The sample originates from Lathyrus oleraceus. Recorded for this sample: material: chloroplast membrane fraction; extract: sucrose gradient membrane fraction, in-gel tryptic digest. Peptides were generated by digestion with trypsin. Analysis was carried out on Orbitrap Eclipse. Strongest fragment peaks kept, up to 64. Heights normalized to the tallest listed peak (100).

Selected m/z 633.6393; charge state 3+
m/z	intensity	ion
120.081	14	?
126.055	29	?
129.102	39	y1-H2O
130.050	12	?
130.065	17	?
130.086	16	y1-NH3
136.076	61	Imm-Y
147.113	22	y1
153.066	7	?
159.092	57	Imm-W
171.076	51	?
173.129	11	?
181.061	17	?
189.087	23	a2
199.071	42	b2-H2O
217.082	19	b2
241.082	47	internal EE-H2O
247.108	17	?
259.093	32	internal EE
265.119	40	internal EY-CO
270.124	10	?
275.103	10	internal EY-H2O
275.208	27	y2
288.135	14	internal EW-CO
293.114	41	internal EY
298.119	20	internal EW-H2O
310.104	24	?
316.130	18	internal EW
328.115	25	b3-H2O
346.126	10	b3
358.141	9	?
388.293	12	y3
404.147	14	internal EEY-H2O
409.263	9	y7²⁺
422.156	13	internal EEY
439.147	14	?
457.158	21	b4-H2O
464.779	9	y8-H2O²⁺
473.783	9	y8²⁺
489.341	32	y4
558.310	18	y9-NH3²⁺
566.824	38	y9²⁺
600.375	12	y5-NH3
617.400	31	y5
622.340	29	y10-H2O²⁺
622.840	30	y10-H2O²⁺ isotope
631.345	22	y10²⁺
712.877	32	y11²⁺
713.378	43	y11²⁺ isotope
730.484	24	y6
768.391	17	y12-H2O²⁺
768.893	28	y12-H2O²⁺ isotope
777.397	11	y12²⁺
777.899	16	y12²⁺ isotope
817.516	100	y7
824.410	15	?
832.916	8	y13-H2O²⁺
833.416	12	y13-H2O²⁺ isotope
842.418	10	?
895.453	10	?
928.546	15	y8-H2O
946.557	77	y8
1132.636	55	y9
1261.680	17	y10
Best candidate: ESEEYEWESLQTLKK
Confidence in the match: 99%
Modified residues: none
Share of listed intensity explained: 83%
Bonds covered: 13 of 14
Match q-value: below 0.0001
Organism: Pisum sativum